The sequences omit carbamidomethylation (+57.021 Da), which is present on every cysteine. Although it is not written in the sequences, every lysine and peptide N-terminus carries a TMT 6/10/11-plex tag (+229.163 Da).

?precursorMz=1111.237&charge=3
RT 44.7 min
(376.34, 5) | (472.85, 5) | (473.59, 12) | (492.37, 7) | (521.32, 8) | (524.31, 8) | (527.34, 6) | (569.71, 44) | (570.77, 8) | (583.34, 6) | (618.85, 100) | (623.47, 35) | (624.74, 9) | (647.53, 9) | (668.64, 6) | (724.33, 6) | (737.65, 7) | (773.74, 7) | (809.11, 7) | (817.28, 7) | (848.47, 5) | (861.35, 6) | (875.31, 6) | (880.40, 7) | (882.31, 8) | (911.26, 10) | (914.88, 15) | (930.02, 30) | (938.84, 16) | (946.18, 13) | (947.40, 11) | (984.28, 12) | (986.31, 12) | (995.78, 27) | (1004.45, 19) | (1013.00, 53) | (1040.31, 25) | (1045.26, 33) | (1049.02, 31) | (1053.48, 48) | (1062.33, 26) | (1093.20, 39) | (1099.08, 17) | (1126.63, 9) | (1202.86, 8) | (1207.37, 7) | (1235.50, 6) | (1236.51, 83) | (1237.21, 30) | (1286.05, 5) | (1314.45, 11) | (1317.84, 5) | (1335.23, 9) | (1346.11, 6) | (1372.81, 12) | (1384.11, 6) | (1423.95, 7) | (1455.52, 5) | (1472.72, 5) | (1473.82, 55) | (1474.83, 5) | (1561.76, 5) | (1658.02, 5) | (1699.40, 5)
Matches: {"EAEALLQSMGLTPESPIVPPPMS[+79.9663]PSSK": "95%"}
Modified residues: phosphorylation on S23 | Elemental formula: C138[13C]8H242N31[15N]2O48PS2 | Monoisotopic mass: 3330.6898 Da | Explained intensity: 40% | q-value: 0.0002 | Taxon: Homo sapiens | Neutral mass: 3330.689 Da
Peak identities: 618.85 -> y9 2+, 1236.51 -> y9, 1473.82 -> b12, 1053.48 -> b8-H2O, 1049.02 -> b18 2+, 930.02 -> y15 2+, 1372.81 -> b11, 473.59 -> y6 2+, 647.53 -> y4, 521.32 -> y8-H3PO4 2+, 1202.86 -> b9, 817.28 -> y13 2+, 724.33 -> y12-H3PO4 2+, 472.85 -> y7-H3PO4 2+, 376.34 -> y1, 1474.83 -> b12 iso1

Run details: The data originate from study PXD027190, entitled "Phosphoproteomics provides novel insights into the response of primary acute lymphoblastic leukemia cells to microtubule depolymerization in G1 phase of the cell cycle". Species of origin: Homo sapiens. The digestion used trypsin. MS used: Orbitrap Fusion Lumos. Low-resolution MS/MS; allow 0.5 m/z on fragment masses.